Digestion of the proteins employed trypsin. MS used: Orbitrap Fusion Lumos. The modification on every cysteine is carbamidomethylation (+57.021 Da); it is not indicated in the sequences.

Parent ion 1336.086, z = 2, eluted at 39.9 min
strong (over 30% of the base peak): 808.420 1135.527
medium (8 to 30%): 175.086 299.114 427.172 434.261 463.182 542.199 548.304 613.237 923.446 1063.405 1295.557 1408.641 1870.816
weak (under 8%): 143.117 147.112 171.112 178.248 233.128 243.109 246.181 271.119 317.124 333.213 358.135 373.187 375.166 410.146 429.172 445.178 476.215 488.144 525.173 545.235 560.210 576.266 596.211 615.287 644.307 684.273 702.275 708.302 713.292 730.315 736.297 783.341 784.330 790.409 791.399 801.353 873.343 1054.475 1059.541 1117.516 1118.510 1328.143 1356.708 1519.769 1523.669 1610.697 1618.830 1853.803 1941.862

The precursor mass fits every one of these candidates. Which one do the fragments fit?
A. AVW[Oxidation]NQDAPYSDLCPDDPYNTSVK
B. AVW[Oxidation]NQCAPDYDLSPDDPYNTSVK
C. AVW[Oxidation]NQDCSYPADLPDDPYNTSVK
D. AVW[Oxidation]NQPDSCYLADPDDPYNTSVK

A, namely AVW[Oxidation]NQDAPYSDLCPDDPYNTSVK.

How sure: fairly high, 90%
Assigned peaks: 143.117 is a2 | 147.112 is y1 | 171.112 is b2 | 243.109 is internal NQ | 246.181 is y2 | 317.124 is internal W[Oxidation]N | 333.213 is y3 | 358.135 is internal NQD | 373.187 is b3 | 375.166 is internal PYN | 429.172 is internal NQDA | 434.261 is y4 | 463.182 is internal PYSD | 476.215 is internal PYNT | 488.144 is internal CPDD | 548.304 is y5 | 560.210 is internal W[Oxidation]NQD | 576.266 is internal PYSDL | 615.287 is b5 | 702.275 is internal PDDPYN | 713.292 is b6-NH3 | 730.315 is b6 | 736.297 is internal PYSDLC | 783.341 is b7-H2O | 784.330 is b7-NH3 | 790.409 is y7-H2O | 791.399 is y7-NH3 | 801.353 is b7 | 808.420 is y7 | 923.446 is y8 | 1117.516 is y10-H2O | 1118.510 is y10-NH3 | 1135.527 is y10 | 1295.557 is y11 | 1408.641 is y12 | 1523.669 is y13 | 1610.697 is y14 | 1853.803 is y16-NH3 | 1870.816 is y16 | 1941.862 is y17